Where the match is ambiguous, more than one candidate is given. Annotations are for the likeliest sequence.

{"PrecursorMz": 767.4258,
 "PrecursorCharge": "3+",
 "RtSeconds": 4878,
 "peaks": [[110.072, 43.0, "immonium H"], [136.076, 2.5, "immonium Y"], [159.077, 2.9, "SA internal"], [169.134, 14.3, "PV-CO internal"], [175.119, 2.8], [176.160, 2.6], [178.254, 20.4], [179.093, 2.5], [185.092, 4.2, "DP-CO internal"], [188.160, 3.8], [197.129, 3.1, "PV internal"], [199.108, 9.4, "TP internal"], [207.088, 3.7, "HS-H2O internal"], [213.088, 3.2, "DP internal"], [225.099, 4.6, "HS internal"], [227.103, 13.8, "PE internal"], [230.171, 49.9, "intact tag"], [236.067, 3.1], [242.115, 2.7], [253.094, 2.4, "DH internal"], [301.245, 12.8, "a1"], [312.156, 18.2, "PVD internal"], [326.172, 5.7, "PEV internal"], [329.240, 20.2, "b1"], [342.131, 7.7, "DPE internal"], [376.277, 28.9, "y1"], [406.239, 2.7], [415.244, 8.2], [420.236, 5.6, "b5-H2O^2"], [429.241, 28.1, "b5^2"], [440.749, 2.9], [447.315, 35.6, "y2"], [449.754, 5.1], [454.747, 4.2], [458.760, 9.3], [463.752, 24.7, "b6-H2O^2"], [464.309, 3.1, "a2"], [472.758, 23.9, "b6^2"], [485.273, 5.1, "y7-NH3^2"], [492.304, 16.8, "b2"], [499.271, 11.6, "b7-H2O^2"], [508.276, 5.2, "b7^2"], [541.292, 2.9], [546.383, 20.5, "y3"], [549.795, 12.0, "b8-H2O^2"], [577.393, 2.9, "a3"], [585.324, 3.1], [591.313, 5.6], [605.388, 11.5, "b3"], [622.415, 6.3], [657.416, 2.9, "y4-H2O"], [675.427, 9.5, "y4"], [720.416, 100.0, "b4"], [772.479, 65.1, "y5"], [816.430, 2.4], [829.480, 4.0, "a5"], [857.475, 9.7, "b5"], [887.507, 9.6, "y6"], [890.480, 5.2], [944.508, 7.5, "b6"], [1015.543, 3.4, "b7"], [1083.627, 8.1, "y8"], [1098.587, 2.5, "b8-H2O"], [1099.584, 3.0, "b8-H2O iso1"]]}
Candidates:
1. [+229.1629]-VYLDHSATTPVDPEVAK[+229.1629] | 0.99
Molecular formula: C98[13C]8H168N22[15N]2O32 | Theoretical neutral mass: 2299.2466 Da | Explained intensity: 88% | Cleavages seen: 14 of 16 | Protein match: Cysteine desulfurase IscS (iscS, B8FQR1) | Location: 4-20 | Organism: Desulfitobacterium hafniense | Precursor neutral mass: 2299.256 Da | Stretches of unproven order: P10-V11

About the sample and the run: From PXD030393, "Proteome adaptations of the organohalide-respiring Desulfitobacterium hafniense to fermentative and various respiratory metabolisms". organism=Desulfitobacterium hafniense DCB-2. Experimental condition: strain: DCB-2; material: cells; extract: OFF-Gel peptide fraction; fraction: 01. The enzyme used for digestion was trypsin. The instrument in this experiment was Orbitrap Fusion Lumos; ions were fragmented by HCD.